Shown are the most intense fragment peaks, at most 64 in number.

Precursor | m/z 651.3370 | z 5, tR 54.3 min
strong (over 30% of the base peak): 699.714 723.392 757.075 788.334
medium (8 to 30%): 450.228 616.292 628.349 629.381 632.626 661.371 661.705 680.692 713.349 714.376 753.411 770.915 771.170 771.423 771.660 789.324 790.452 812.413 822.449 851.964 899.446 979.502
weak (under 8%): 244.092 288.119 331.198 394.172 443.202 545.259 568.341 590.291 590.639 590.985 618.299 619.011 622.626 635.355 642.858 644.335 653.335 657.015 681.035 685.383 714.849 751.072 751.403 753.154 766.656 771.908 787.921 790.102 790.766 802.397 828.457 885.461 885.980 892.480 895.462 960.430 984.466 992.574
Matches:
  [+43.0058]-EAGTKEEPVTADVINPMALRQREELREK, probability 0.90
Chemical formula: C136H230N42O48S
Calculated mass: 3251.6568 Da
Error: -2.5 ppm
Cleavages seen: 9 of 27
Protein: U4/U6.U5 tri-snRNP-associated protein 1 (SART1, O43290)
Position in protein: 143-170
Neutral mass: 3251.649 Da
Residues whose order the peaks leave open: E1-A2, G3-E7, I14-N15, P16-K28
Fragment annotation:
b2+	244.092
internal TAD	288.119
b8++	443.202
y15+++	628.349
y16+++	661.371
y16+++ isotope	661.705
y17+++	699.714
y18+++	723.392
y19+++	757.075
y20+++	790.102
y21+++	822.449
y13++	828.457
b9+	984.466

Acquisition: The sample analysed here came from Homo sapiens. Enzymatic digestion was performed using trypsin. The peptide ions were fragmented by HCD.